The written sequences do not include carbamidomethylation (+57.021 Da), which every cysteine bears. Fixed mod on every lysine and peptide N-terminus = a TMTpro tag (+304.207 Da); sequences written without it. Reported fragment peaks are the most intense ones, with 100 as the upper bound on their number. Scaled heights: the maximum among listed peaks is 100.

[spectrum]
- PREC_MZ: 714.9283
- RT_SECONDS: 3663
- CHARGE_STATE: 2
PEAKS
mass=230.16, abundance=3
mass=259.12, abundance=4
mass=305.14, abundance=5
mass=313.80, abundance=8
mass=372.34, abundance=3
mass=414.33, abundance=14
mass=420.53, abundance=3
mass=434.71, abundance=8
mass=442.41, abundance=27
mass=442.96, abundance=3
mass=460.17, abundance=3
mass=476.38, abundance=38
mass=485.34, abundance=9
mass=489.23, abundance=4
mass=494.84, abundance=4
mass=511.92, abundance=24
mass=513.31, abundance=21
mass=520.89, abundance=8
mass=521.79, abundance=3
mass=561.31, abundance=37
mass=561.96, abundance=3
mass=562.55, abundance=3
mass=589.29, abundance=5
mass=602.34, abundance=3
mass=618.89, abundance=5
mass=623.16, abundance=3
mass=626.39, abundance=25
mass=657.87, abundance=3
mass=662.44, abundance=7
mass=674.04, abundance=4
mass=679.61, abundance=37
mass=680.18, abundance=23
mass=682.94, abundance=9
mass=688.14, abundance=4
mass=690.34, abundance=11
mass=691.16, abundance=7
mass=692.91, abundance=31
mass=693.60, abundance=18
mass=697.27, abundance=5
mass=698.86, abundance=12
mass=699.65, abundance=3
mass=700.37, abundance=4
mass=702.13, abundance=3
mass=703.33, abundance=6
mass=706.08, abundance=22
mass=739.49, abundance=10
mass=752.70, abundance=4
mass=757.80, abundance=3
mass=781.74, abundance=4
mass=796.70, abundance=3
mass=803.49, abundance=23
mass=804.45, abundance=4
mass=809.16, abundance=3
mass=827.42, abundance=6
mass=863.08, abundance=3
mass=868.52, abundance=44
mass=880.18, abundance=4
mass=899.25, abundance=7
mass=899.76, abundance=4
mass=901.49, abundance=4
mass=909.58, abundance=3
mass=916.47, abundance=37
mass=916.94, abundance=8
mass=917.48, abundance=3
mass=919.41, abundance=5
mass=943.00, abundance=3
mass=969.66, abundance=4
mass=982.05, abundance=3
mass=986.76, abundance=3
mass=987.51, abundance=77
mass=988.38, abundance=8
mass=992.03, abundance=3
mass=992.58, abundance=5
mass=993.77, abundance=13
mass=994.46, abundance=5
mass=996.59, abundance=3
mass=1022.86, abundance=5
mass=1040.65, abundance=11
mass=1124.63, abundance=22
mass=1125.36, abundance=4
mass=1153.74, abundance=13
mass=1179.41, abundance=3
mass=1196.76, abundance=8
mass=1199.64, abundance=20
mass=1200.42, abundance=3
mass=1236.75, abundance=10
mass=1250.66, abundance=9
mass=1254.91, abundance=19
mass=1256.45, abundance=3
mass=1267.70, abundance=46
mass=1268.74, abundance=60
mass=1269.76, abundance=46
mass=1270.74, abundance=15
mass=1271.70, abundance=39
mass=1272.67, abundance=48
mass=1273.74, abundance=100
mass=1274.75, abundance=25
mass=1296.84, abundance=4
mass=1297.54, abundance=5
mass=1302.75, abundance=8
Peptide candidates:
  HALLETALTR	firm
Modified residues: only the fixed ones; Monoisotopic mass: 1427.8421 Da; Precursor error: -0.0 ppm; Share of listed intensity explained: 31%; Bond coverage: 7 of 9; Source protein: Sideroflexin-5 (Sfxn5, Q925N0); Location: 249-258; Taxon: Mus musculus
Peaks accounted for: 561.31: y5, 690.34: y6, 803.49: y7, 916.47: y8, 987.51: y9, 442.41: b1, 513.31: b2, 626.39: b3, 739.49: b4, 868.52: b5, 1040.65: b7, 1153.74: b8, 259.12: y2-NH3, 1236.75: b9-H2O, 414.33: a1, 485.34: a2, 706.08: precursor-H2O 2+, 804.45: y7 iso1, 988.38: y9 iso1

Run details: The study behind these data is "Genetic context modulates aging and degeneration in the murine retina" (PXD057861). The origin of the sample is Mus musculus. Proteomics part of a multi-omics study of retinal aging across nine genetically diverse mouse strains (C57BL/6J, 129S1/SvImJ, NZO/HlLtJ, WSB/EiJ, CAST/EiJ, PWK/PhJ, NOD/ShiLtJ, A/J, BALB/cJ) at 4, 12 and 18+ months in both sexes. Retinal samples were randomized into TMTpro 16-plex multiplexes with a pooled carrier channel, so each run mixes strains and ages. Sample details: material: retina; mixed conditions: nine mouse strains at 4, 12 and 18 months, both sexes, plus pooled carrier channel. Proteins were digested with trypsin. The measurements used Orbitrap Eclipse as the mass spectrometer and CID for fragmentation. The fragment scans are low resolution (about ±0.5 m/z).